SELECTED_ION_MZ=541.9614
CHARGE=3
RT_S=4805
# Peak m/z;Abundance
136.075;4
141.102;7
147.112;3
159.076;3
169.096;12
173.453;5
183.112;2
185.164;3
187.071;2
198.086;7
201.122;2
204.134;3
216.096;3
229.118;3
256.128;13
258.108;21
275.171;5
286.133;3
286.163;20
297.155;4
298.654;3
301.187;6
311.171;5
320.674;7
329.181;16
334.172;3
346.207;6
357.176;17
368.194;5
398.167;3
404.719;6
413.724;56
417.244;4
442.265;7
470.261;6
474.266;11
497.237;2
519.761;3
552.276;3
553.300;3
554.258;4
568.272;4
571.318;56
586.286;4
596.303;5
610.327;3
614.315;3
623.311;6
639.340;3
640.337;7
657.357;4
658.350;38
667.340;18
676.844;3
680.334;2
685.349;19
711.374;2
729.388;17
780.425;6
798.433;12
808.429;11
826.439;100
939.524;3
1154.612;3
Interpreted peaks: y1 +K = 147.112, y2 +G = 204.134, y3 +A = 275.171, y4 +A = 346.207, y5 +A = 417.244, y6 +G = 474.266, y7 +P = 571.318, y7++ = 286.163, y8 +S = 658.350, y9 +A = 729.388, y10 +P = 826.439, y10++ = 413.724, y11 +L = 939.524, y14 +GSA = 1154.612, b3 +AGE = 258.108, b4 +V = 357.176, b5 +I = 470.261, b7 +GS = 614.315, b8 +A = 685.349, b9 +L = 798.433, y4-NH3 = 329.181, y8-H2O = 640.337, y8-H2O++ = 320.674, y9-H2O = 711.374, y10-H2O = 808.429, y10-H2O++ = 404.719, b7-H2O = 596.303, b8-H2O = 667.340, b9-H2O = 780.425, a5 = 442.265, a8 = 657.357, int(PA-CO) = 141.102, int(SA) = 159.076, int(PA) = 169.096, int(GE) = 187.071, int(GSA-H2O) = 198.086, int(EV-CO) = 201.122, int(GSA) = 216.096, int(EV) = 229.118, int(PAS) = 256.128, int(PGAA) = 297.155, int(PGAAA) = 368.194
Candidate peptides: {"AGEVIGSALPASPGAAAGK": "firm"}
Modified residues: none; Chemical formula: C70H118N20O24; Calculated monoisotopic mass: 1622.8628 Da; Precursor mass error: -0.3 ppm; Backbone bonds with an ion: 15 of 18; Observed mass: 1622.862 Da

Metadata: Sample conditions: material: cell lysate; treatment: vehicle (DMSO); time: 4 h. The protease here was trypsin. Analysis was carried out on Orbitrap Fusion.